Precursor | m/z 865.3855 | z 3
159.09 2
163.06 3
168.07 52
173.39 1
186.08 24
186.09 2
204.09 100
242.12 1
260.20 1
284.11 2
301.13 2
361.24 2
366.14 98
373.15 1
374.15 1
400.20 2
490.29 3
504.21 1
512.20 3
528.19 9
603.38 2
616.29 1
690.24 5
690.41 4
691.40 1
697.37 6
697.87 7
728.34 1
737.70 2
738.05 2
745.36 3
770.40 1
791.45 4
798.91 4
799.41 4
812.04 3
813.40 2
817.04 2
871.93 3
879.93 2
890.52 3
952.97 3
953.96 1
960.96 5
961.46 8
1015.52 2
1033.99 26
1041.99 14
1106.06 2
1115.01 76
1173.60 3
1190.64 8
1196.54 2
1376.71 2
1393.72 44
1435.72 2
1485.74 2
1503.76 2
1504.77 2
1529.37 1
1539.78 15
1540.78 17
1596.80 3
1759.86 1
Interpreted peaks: 260.20 y2; 361.24 y3; 490.29 y4; 603.38 y5; 690.41 y6; 791.45 y7; 890.52 y8; 301.13 b2; 400.20 b3; 284.11 b2-NH3; 168.07 HexNAc-2H2O oxonium; 186.08 HexNAc-H2O oxonium; 204.09 HexNAc oxonium; 366.14 HexHexNAc oxonium; 512.20 HexHexNAcFuc oxonium; 528.19 Hex2HexNAc oxonium; 697.37 Y1²⁺; 770.40 Y1+Fuc²⁺; 798.91 Y2²⁺; 871.93 Y2+Fuc²⁺; 879.93 Y3²⁺; 960.96 Y4²⁺; 1041.99 Y5²⁺; 1190.64 Y0; 1393.72 Y1; 1539.78 Y1+Fuc; 1596.80 Y2; 159.09 imm. W; 697.87 Y1²⁺ iso1; 799.41 Y2²⁺ iso1; 961.46 Y4²⁺ iso1; 1540.78 Y1+Fuc iso1
Candidates, best first:
1. WN[+1403.5073]VTSLETLK - 90%
Modifications: an N-glycan of composition HexNAc3Hex4Fuc1 on N2
Mass error: -2.7 ppm
Matched intensity: 74%
Bond coverage: 7 of 9
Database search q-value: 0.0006
Organism: Homo sapiens

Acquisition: The sample was prepared from Homo sapiens. The sample: extract: anti-MSLN affinity-purified shed MSLN, trypsin digest; fraction: fraction 3. Digestion of the proteins employed trypsin. The instrument was Orbitrap Fusion.